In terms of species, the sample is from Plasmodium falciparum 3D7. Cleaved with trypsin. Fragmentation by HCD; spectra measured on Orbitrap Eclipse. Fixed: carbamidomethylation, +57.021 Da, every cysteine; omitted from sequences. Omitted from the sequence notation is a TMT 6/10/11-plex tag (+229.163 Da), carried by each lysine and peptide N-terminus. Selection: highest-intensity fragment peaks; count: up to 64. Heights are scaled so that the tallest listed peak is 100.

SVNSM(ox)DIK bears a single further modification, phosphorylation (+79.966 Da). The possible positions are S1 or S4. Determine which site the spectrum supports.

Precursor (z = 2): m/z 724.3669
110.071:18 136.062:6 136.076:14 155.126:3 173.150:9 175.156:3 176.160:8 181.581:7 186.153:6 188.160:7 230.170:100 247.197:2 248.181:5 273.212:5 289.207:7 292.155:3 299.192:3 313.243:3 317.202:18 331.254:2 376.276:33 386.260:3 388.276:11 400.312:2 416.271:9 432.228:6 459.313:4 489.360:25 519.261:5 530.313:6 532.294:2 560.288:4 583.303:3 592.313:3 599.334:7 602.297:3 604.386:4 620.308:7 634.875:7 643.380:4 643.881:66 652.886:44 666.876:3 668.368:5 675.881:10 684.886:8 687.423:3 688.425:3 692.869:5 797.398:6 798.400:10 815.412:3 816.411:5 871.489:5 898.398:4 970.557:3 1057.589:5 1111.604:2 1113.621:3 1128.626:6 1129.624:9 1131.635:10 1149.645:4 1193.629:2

The site is S4, and the peptide is written SVNS(ph)M(ox)DIK. The assignment to S4 agrees with b1 at 317.202, b2 at 416.271 and b3 at 530.313, while the assignment to S1 does not.

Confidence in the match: very strong
Assigned peaks: cleaved tag 230.170; a1 289.207; b1 317.202; y1 376.276; a2 388.276; b2 416.271; y2 489.360; b3 530.313; b4-H3PO4 599.334; y3 604.386; y4-CH4SO 687.423